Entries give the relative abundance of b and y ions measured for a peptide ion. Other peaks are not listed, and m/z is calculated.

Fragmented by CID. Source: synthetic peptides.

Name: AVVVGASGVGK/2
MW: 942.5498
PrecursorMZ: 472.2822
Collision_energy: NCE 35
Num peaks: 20
147.113 2 y1
171.113 25 b2
204.134 20 y2
270.181 42 b3
303.203 3 y3
360.224 13 y4
369.250 56 b4
387.229 49 y9++
426.271 16 b5
436.764 4 y10++
447.256 12 y5
497.308 9 b6
518.293 16 y6
575.315 100 y7
584.340 10 b7
641.362 2 b8
674.383 64 y8
740.430 37 b9
773.452 71 y9
797.452 6 b10

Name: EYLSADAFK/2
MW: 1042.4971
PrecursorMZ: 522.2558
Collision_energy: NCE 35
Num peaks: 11
276.145 1 y5++
293.113 6 b2
294.181 12 y2
365.218 10 y3
376.203 25 y7++
406.197 4 b3
457.735 18 y8++
480.245 52 y4
551.282 53 y5
638.314 100 y6
751.398 21 y7

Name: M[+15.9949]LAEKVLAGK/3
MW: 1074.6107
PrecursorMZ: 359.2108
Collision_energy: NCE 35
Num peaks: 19
147.113 6 y1
194.631 6 y4++
204.134 6 y2
244.166 12 y5++
261.127 12 b2
275.171 33 y3
308.213 9 y6++
332.164 9 b3
344.689 12 b6++
372.734 6 y7++
388.255 30 y4
401.231 9 b7++
408.253 100 y8++
461.206 6 b4
464.795 21 y9++
465.260 9 b9++
487.324 6 y5
589.301 6 b5
688.370 6 b6

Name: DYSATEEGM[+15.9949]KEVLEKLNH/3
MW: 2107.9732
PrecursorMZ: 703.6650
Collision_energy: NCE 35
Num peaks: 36
270.120 2 y2
279.098 7 b2
366.130 5 b3
377.216 4 y6++
383.204 3 y3
426.751 5 y7++
437.167 2 b4
491.272 2 y8++
511.299 8 y4
538.214 3 b5
555.319 3 y9++
564.729 2 b10++
629.251 9 b11++
640.341 16 y5
657.348 9 y11++
667.257 11 b6
678.785 6 b12++
721.869 7 y12++
735.327 4 b13++
753.425 21 y6
786.390 19 y13++
796.300 4 b7
799.848 3 b14++
836.914 52 y14++
852.494 7 y7
853.321 4 b8
863.896 11 b15++
872.433 35 y15++
915.949 100 y16++
920.438 6 b16++
977.459 23 b17++
981.536 3 y8
997.480 1 y17++
1000.356 1 b9
1257.494 5 b11
1356.562 3 b12

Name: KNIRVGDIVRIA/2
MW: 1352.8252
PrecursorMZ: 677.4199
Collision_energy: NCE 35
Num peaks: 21
359.240 2 y3
392.227 1 b7++
448.769 2 b8++
458.309 3 y4
498.303 3 b9++
499.809 2 y9++
512.330 7 b4
556.351 7 y10++
571.393 100 y5
576.354 40 b10++
611.399 4 b5
613.372 7 y11++
632.896 17 b11++
668.420 21 b6
686.420 4 y6
743.441 7 y7
783.447 98 b7
842.509 12 y8
896.531 4 b8
995.600 6 b9
1111.695 2 y10

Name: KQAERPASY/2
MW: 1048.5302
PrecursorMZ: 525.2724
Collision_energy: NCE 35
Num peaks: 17
182.081 5 y1
257.161 8 b2
269.113 10 y2
297.156 2 y5++
328.198 1 b3
340.150 1 y3
391.219 7 b7++
434.735 18 b8++
437.203 11 y4
457.241 3 b4
461.225 4 y8++
593.304 10 y5
613.342 10 b5
722.347 10 y6
781.432 1 b7
793.384 90 y7
921.442 100 y8

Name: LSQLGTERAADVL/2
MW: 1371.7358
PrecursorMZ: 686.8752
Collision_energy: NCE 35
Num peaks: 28
231.170 3 y2
329.182 7 b3
346.197 2 y3
417.234 2 y4
442.266 9 b4
443.243 4 b8++
466.246 3 y9++
478.762 2 b9++
488.271 3 y5
499.287 4 b5
514.280 5 b10++
522.788 3 y10++
571.794 66 b11++
586.817 10 y11++
600.335 5 b6
621.328 100 b12++
630.333 8 y12++
644.373 8 y6
729.378 2 b7
773.415 6 y7
874.463 9 y8
885.479 8 b8
931.484 31 y9
956.516 8 b9
1027.553 24 b10
1044.568 10 y10
1142.580 19 b11
1241.648 2 b12

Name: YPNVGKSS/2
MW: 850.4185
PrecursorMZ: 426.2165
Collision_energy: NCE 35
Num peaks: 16
193.082 7 y2
261.123 23 b2
296.158 7 y6++
321.177 2 y3
330.179 2 b6++
344.685 100 y7++
373.695 12 b7++
375.166 6 b3
378.198 37 y4
474.235 15 b4
477.267 10 y5
531.256 3 b5
591.310 49 y6
659.351 21 b6
688.362 25 y7
746.383 2 b7

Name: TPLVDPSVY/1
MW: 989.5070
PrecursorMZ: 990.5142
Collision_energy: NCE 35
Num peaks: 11
312.192 6 b3
411.260 8 b4
465.234 27 y4
526.287 69 b5
580.261 15 y5
623.340 1 b6
679.330 4 y6
710.372 10 b7
792.414 3 y7
809.440 100 b8
889.467 3 y8

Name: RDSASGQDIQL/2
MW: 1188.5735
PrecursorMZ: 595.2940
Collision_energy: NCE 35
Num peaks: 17
260.160 19 y2
359.167 1 b3
373.245 3 y3
409.175 9 b8++
430.204 11 b4
465.717 41 b9++
488.271 5 y4
517.237 8 b5
529.747 100 b10++
574.258 2 b6
616.330 1 y5
673.352 3 y6
702.317 18 b7
760.384 6 y7
817.344 23 b8
930.428 66 b9
1058.486 4 b10

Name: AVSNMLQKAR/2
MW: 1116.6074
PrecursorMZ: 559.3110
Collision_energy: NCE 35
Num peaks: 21
171.113 3 b2
175.119 3 y1
246.156 7 y2
258.145 2 b3
372.188 2 b4
373.721 2 y6++
374.251 12 y3
430.742 10 y7++
472.255 2 b9++
474.258 100 y8++
502.310 21 y4
503.228 8 b5
523.792 13 y9++
615.394 27 y5
616.312 8 b6
744.371 3 b7
746.434 14 y6
860.477 8 y7
872.466 1 b8
943.503 7 b9
947.509 32 y8